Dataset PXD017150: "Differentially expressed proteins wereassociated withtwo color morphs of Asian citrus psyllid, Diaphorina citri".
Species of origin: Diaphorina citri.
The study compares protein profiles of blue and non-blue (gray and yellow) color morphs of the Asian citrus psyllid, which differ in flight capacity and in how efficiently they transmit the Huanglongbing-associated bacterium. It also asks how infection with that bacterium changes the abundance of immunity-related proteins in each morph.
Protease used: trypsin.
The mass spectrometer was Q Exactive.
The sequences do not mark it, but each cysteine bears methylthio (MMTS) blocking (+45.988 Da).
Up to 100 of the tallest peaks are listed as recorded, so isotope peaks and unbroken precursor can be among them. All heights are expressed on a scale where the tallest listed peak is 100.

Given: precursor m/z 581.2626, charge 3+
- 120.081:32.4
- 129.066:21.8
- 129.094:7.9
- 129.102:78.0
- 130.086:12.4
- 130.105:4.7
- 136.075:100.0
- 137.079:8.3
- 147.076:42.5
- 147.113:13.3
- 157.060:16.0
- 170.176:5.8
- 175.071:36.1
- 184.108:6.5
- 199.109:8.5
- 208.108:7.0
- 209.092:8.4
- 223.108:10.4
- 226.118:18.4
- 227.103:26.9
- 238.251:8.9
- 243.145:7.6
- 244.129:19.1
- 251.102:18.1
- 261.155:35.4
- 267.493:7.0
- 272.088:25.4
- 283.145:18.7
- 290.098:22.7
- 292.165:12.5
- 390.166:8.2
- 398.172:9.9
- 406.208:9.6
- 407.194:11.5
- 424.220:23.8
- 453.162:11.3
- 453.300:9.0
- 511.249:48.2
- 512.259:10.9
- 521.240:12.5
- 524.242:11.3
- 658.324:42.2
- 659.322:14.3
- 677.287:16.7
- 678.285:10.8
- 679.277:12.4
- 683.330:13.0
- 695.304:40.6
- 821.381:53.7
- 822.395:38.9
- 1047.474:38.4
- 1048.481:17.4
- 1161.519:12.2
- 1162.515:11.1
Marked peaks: 147.113: y1 +K, 261.155: y2 +N, 424.220: y3 +Y, 511.249: y4 +S, 658.324: y5 +F, 821.381: y6 +Y, 1047.474: y8 +PE, 524.242: y8(2+), 1161.519: y9 +N, 175.071: b2 +SS, 290.098: b3 +D, 453.162: b4 +Y, 695.304: b6 +KN, 129.102: y1-H2O, 130.086: y1-NH3, 243.145: y2-H2O, 244.129: y2-NH3, 406.208: y3-H2O, 407.194: y3-NH3, 157.060: b2-H2O, 272.088: b3-H2O, 677.287: b6-H2O, 147.076: a2, 199.109: internal PE-CO, 209.092: internal PE-H2O, 223.108: internal SY-CO, 227.103: internal PE, 251.102: internal SY, 292.165: internal YK, 390.166: internal PEY, 398.172: internal YFS, 120.081: immonium F, 136.075: immonium Y, 130.105: y1-H2O+i, 137.079: immonium Y+i, 659.322: y5+i, 678.285: b6-H2O+i, 1048.481: y8+i, 1162.515: y9+i
Best match: SSDYKNPEYFSYNK
ID confidence: almost certain, 99%
PTMs: none
Molecular formula: C79H108N18O27
Explained intensity: 82%
Cleavages seen: 11 of 13
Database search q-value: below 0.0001